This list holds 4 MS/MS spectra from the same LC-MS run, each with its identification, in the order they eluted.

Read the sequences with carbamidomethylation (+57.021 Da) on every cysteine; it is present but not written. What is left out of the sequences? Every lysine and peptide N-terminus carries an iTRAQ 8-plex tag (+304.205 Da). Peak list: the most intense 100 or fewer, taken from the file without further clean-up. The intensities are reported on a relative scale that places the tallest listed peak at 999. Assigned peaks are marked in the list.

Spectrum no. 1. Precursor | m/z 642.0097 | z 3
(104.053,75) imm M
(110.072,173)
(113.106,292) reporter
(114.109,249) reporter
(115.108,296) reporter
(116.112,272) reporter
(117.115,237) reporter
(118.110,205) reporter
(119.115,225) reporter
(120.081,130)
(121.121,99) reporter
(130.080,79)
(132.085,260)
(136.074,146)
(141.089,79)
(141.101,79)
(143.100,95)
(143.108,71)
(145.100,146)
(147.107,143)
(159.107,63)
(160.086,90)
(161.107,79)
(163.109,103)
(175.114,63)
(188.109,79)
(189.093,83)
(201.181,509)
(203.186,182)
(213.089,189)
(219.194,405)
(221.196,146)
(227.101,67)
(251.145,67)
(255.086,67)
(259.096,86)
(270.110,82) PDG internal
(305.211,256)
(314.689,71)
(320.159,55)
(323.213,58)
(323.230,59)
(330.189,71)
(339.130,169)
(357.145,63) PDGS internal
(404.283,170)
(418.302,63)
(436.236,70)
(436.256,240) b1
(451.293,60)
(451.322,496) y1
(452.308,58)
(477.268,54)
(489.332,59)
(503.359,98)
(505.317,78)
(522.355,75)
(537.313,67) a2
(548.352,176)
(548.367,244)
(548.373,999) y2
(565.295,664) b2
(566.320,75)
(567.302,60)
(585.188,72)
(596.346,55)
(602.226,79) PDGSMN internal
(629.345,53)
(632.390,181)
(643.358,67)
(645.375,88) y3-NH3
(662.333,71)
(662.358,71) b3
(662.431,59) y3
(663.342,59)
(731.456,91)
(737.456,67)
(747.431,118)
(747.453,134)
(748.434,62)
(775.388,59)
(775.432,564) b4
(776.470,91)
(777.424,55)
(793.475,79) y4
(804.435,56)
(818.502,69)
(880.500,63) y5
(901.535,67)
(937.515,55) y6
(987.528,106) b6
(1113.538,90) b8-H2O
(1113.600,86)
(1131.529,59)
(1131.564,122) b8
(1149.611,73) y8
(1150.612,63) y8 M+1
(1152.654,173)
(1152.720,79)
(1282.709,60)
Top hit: MEPLPDGSMNPK, confident

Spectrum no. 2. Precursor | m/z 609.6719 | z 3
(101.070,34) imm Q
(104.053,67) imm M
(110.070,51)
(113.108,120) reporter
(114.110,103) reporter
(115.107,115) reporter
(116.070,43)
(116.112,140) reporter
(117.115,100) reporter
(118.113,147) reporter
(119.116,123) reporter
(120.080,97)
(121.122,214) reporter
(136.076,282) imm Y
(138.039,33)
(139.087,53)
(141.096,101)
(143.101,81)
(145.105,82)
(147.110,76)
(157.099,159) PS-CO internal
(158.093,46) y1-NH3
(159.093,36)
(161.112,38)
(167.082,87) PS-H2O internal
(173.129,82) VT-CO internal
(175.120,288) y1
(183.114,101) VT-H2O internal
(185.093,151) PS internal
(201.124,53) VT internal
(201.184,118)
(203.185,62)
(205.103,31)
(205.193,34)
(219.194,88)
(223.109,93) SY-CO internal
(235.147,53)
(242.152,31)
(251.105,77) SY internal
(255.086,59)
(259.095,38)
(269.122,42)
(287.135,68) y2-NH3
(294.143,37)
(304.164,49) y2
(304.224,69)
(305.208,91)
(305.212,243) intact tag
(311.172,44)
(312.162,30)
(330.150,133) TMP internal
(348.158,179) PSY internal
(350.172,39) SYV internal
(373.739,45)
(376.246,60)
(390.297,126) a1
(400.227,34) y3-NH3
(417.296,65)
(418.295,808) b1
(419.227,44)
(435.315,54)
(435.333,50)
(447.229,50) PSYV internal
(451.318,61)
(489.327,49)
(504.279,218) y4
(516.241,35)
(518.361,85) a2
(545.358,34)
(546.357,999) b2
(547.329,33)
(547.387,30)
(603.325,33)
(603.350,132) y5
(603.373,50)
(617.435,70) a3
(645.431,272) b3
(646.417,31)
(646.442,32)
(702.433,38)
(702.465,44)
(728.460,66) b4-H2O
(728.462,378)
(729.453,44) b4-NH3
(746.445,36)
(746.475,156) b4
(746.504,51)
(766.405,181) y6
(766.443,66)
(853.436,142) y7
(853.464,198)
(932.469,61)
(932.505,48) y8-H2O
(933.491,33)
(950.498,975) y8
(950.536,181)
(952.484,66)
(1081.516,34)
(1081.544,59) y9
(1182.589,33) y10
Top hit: LQVTMPSYVSLER, confident

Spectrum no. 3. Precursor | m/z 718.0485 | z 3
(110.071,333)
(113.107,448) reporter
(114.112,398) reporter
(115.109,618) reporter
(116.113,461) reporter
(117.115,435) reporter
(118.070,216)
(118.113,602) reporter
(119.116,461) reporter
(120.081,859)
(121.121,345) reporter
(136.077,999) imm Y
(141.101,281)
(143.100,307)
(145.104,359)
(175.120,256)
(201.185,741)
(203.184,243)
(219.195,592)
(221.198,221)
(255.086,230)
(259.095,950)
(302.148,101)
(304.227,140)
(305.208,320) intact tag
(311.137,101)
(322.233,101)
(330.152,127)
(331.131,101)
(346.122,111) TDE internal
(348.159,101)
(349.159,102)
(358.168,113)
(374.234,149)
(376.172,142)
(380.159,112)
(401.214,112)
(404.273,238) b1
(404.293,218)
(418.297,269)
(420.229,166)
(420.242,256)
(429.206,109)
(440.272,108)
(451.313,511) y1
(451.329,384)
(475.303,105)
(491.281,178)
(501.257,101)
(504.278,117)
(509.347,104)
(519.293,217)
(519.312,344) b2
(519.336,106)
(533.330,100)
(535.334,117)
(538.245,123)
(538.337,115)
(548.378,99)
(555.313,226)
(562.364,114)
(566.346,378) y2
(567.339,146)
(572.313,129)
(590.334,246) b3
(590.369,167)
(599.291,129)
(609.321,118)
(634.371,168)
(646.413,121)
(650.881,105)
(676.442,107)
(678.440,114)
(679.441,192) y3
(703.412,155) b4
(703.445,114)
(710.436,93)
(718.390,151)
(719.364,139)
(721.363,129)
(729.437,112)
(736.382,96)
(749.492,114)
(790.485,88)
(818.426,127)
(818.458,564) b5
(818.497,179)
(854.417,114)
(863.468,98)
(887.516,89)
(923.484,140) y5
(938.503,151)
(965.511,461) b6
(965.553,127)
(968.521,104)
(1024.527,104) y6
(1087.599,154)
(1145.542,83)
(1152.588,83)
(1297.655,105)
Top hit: VDAIDFYTDEIDK, confident

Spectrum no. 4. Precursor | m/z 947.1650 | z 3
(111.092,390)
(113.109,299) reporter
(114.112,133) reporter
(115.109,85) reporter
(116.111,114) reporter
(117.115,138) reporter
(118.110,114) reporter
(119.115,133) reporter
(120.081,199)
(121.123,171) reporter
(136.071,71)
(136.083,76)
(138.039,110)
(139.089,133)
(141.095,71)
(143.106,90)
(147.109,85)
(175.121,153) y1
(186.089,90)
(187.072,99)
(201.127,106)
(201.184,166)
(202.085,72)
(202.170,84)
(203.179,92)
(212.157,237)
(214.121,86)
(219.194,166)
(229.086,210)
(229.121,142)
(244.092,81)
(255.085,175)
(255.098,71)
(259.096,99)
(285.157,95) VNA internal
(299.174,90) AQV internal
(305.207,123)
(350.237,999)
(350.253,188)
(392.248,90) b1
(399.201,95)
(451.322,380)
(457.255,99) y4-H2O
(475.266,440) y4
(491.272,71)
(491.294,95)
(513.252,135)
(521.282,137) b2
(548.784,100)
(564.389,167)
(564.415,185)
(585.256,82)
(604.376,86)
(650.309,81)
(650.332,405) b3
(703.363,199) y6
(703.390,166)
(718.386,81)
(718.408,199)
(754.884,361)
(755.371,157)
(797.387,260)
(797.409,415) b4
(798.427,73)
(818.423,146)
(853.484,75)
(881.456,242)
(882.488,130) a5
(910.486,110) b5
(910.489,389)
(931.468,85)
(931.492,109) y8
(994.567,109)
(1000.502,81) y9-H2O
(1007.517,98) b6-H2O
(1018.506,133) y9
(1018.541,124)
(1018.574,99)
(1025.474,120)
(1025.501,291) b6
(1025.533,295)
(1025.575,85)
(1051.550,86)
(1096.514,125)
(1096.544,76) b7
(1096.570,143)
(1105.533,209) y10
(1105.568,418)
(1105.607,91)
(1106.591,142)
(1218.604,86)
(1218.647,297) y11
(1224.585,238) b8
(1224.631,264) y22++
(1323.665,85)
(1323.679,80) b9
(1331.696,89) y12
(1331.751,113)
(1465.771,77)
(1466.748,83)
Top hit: SEEFIDAQVNALLSSLDIDSNVR, confident

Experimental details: Source organism: Arachis hypogaea. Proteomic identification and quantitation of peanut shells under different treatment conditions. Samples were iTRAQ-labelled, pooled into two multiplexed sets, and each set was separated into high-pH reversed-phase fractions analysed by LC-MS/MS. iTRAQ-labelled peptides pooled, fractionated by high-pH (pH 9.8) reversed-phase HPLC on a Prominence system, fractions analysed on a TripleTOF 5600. Recorded for this sample: run type: fraction series; material: shell; extract: high-pH reversed-phase peptide fraction; itraq channels: mixed treatment conditions. Enzymatic digestion was performed using trypsin. The experiment used TripleTOF 5600 as its mass spectrometer.